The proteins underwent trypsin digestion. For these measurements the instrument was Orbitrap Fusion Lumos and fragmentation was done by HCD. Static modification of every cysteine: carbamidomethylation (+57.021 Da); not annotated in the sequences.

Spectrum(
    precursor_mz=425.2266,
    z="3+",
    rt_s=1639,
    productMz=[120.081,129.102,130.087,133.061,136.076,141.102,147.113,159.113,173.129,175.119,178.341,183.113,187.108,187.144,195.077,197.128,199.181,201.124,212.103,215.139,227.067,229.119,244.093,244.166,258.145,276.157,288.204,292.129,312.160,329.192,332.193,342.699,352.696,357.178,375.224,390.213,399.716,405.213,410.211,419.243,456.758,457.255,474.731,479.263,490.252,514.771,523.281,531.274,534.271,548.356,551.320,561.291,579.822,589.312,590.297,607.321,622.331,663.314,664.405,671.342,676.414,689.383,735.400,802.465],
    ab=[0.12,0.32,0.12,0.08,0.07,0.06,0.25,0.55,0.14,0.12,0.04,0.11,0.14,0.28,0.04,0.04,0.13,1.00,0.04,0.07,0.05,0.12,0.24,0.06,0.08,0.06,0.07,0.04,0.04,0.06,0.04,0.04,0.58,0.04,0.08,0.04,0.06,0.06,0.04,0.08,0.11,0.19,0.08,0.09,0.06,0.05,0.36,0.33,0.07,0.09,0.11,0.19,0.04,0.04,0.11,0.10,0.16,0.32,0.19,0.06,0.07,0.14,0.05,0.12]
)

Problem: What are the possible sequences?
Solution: DLDQLKADVEK [secure]

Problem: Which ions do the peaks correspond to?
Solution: y1 = 147.113, y2 = 276.157, y3 = 375.224, y4 = 490.252, y5 = 561.291, y6 = 689.383, y7 = 802.465, y9 2+ = 523.281, y10 2+ = 579.822, b2 = 229.119, y1-H2O = 129.102, y1-NH3 = 130.087, y2-H2O = 258.145, y8-H2O 2+ = 456.758, y8-NH3 2+ = 457.255, y9-NH3 2+ = 514.771, a2 = 201.124, internal-LDQ = 357.178

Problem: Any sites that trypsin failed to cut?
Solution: Cleavage did not occur after K6; the total is 1.

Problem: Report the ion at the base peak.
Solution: The peak at m/z 201.124 is assigned to a2, which represents the first 2 residues (DL), charge 1+, minus CO.